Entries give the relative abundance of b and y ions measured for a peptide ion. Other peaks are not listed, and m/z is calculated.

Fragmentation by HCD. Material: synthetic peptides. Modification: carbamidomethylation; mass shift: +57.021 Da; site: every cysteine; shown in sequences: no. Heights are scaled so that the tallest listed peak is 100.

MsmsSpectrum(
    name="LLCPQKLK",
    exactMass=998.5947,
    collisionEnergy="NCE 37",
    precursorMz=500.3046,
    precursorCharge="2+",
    Mz=[886.518, 853.496, 773.434, 740.412, 613.403, 516.350, 443.763, 388.292, 387.221, 307.205, 260.197, 227.175, 147.113],
    rel_int=[10.0, 1.0, 51.0, 3.0, 100.0, 9.0, 3.0, 25.0, 25.0, 7.0, 12.0, 30.0, 20.0],
    annotation=["y7", "b7", "y6", "b6", "y5", "y4", "y7^2", "y3", "y6^2", "y5^2", "y2", "b2", "y1"]
)

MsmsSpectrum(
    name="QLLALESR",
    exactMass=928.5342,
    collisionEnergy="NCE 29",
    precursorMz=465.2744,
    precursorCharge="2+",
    Mz=[801.483, 688.399, 575.315, 504.278, 426.271, 391.194, 355.234, 344.703, 288.161, 262.151, 252.642, 242.150, 175.119],
    rel_int=[7.0, 100.0, 99.0, 68.0, 1.0, 40.0, 9.0, 4.0, 1.0, 46.0, 2.0, 20.0, 8.0],
    annotation=["y7", "y6", "y5", "y4", "b4", "y3", "b3", "y6^2", "y5^2", "y2", "y4^2", "b2", "y1"]
)

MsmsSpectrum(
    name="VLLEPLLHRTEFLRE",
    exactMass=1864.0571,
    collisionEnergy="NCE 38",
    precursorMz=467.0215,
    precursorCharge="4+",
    Mz=[826.960, 794.404, 770.418, 705.896, 693.357, 657.370, 600.828, 564.314, 544.286, 475.756, 470.933, 417.246, 304.162, 213.160, 148.060],
    rel_int=[6.0, 6.0, 16.0, 100.0, 2.0, 33.0, 42.0, 8.0, 26.0, 6.0, 9.0, 2.0, 2.0, 9.0, 2.0],
    annotation=["y13^2", "y6", "y12^2", "y11^2", "y5", "y10^2", "y9^2", "y4", "y8^2", "y7^2", "y11^3", "y3", "y2", "b2", "y1"]
)

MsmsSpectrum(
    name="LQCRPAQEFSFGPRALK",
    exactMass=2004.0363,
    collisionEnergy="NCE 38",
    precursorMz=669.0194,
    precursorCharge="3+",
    Mz=[1447.769, 1279.679, 1217.573, 1151.621, 1022.578, 983.473, 946.483, 929.973, 882.454, 875.510, 873.431, 854.430, 837.912, 802.439, 788.478, 726.372, 641.409, 584.388, 558.282, 511.793, 492.240, 438.259, 427.719, 402.181, 394.742, 363.689, 331.234, 321.208, 279.644, 260.197, 242.150, 147.113],
    rel_int=[14.0, 4.0, 4.0, 17.0, 41.0, 52.0, 28.0, 10.0, 63.0, 100.0, 16.0, 26.0, 10.0, 4.0, 60.0, 24.0, 77.0, 30.0, 27.0, 3.0, 11.0, 7.0, 16.0, 6.0, 9.0, 4.0, 9.0, 6.0, 4.0, 7.0, 40.0, 48.0],
    annotation=["y13", "y11", "b10", "y10", "y9", "b8", "y16^2", "b16^2", "y15^2", "y8", "b15^2", "b7", "b14^2", "y14^2", "y7", "b6", "y6", "y5", "b4", "y9^2", "b8^2", "y8^2", "b7^2", "b3", "y7^2", "b6^2", "y3", "y6^2", "b4^2", "y2", "b2", "y1"]
)

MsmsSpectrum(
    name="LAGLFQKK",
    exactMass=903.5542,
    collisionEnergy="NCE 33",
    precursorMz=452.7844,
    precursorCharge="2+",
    Mz=[791.477, 720.440, 550.335, 403.266, 396.242, 360.724, 332.213, 275.671, 275.208, 242.150, 185.128, 147.113],
    rel_int=[85.0, 100.0, 44.0, 11.0, 42.0, 24.0, 5.0, 3.0, 29.0, 29.0, 36.0, 22.0],
    annotation=["y7", "y6", "y4", "y3", "y7^2", "y6^2", "y5^2", "y4^2", "y2", "b3", "b2", "y1"]
)

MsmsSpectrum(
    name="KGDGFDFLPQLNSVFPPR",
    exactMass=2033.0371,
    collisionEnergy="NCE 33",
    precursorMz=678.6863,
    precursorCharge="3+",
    Mz=[1218.615, 1154.632, 1105.531, 1057.579, 977.473, 929.520, 880.420, 816.436, 767.336, 710.349, 702.393, 634.362, 620.267, 615.361, 609.811, 577.819, 553.269, 516.293, 505.241, 489.240, 440.714, 369.224, 358.172, 301.151, 272.172, 258.650, 185.116, 175.119],
    rel_int=[4.0, 13.0, 20.0, 7.0, 2.0, 27.0, 99.0, 63.0, 41.0, 6.0, 43.0, 1.0, 23.0, 36.0, 5.0, 34.0, 7.0, 100.0, 14.0, 5.0, 3.0, 90.0, 1.0, 9.0, 12.0, 4.0, 8.0, 20.0],
    annotation=["b11", "y10", "b10", "y9", "b9", "y8", "b8", "y7", "b7", "b13^2", "y6", "y11^2", "b6", "y5", "b11^2", "y10^2", "b10^2", "y4", "b5", "b9^2", "b8^2", "y3", "b4", "b3", "y2", "y4^2", "y3^2", "y1"]
)

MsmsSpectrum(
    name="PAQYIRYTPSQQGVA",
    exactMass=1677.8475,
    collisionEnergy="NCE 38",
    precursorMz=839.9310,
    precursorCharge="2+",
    Mz=[1581.802, 1510.765, 1490.739, 1382.706, 1305.659, 1219.643, 1177.600, 1106.559, 993.515, 892.468, 729.404, 717.362, 686.347, 653.333, 589.304, 573.303, 545.788, 497.261, 460.219, 446.737, 374.203, 297.156, 189.123, 169.097],
    rel_int=[5.0, 5.0, 10.0, 11.0, 46.0, 12.0, 33.0, 12.0, 91.0, 18.0, 41.0, 4.0, 10.0, 7.0, 10.0, 11.0, 5.0, 20.0, 35.0, 4.0, 8.0, 100.0, 13.0, 61.0],
    annotation=["y14", "y13", "b13", "y12", "b11", "y11", "b10", "y10", "b8", "b7", "b6", "b12^2", "y7", "b11^2", "b10^2", "b5", "b9^2", "b8^2", "b4", "b7^2", "y4", "b3", "y2", "b2"]
)

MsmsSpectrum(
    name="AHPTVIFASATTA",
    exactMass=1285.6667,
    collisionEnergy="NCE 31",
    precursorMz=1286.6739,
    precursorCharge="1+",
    Mz=[1078.578, 995.531, 924.494, 837.462, 766.425, 619.356, 506.272, 407.204, 209.103],
    rel_int=[22.0, 20.0, 19.0, 53.0, 48.0, 65.0, 54.0, 36.0, 100.0],
    annotation=["y11", "b10", "b9", "b8", "b7", "b6", "b5", "b4", "b2"]
)

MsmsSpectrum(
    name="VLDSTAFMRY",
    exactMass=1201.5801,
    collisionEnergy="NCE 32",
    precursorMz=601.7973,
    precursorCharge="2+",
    Mz=[1103.519, 990.435, 875.408, 788.376, 687.328, 616.291, 469.223, 415.219, 338.182, 328.187, 213.160, 182.081],
    rel_int=[16.0, 100.0, 41.0, 18.0, 24.0, 17.0, 6.0, 1.0, 4.0, 9.0, 21.0, 4.0],
    annotation=["y9", "y8", "y7", "y6", "y5", "y4", "y3", "b4", "y2", "b3", "b2", "y1"]
)

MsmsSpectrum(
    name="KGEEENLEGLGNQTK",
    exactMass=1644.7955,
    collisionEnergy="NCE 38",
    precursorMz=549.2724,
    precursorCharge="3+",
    Mz=[986.443, 929.421, 846.432, 800.378, 717.389, 687.294, 660.367, 573.251, 547.283, 490.262, 444.209, 376.219, 359.198, 315.166, 287.129, 248.160, 186.124, 147.113],
    rel_int=[13.0, 3.0, 15.0, 36.0, 82.0, 72.0, 13.0, 24.0, 100.0, 13.0, 14.0, 8.0, 24.0, 9.0, 2.0, 18.0, 3.0, 8.0],
    annotation=["b9", "b8", "y8", "b7", "y7", "b6", "y6", "b5", "y5", "y4", "b4", "y3", "y7^2", "b3", "b5^2", "y2", "b2", "y1"]
)

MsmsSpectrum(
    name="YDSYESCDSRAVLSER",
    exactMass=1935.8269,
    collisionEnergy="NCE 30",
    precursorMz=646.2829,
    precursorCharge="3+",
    Mz=[887.389, 829.876, 786.360, 704.828, 640.307, 596.791, 516.775, 504.278, 459.262, 366.130, 279.098, 175.119],
    rel_int=[46.0, 100.0, 27.0, 50.0, 46.0, 5.0, 1.0, 3.0, 21.0, 7.0, 22.0, 10.0],
    annotation=["y15^2", "y14^2", "y13^2", "y12^2", "y11^2", "y10^2", "y9^2", "y4", "y8^2", "b3", "b2", "y1"]
)

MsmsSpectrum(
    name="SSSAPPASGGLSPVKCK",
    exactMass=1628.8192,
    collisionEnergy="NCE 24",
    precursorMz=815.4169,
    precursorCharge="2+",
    Mz=[1297.693, 1200.641, 945.519, 684.869, 649.350, 631.360],
    rel_int=[16.7, 8.3, 4.2, 4.2, 100.0, 4.2],
    annotation=["y13", "y12", "y9", "y14^2", "y13^2", "y5"]
)